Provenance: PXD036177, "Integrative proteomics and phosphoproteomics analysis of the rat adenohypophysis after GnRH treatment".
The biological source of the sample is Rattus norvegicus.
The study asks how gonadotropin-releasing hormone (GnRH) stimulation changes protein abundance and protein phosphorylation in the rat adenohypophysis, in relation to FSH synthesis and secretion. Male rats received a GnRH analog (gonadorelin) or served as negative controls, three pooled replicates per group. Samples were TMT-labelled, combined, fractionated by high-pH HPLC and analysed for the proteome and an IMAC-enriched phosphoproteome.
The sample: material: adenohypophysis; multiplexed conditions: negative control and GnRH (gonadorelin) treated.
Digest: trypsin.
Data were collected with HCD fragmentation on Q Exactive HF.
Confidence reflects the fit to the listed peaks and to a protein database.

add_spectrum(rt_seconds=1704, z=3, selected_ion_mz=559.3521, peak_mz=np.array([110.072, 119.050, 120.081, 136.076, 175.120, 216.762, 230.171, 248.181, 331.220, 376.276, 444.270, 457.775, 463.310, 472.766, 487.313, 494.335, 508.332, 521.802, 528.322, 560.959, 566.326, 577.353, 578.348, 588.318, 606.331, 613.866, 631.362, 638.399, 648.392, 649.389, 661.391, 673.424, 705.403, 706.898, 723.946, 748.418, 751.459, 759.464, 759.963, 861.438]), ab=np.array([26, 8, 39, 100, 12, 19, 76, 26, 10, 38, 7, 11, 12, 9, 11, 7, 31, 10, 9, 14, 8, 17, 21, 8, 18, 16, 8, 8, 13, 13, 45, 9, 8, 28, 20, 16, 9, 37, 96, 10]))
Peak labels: 376.276 (y1), 661.391 (y4), 673.424 (y8²⁺), 331.220 (b1), 508.332 (b5²⁺), 230.171 (cleaved tag)
Candidate: [+229.1629]-TVEVK[+229.1629]PGMK[+229.1629] (0.90)
Monoisotopic mass: 1675.0311 Da; Precursor mass error: +2.0 ppm; Matched intensity: 24%; Bond coverage: 3 of 8; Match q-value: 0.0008; Order not shown by the fragments: V2-K5, P6-M8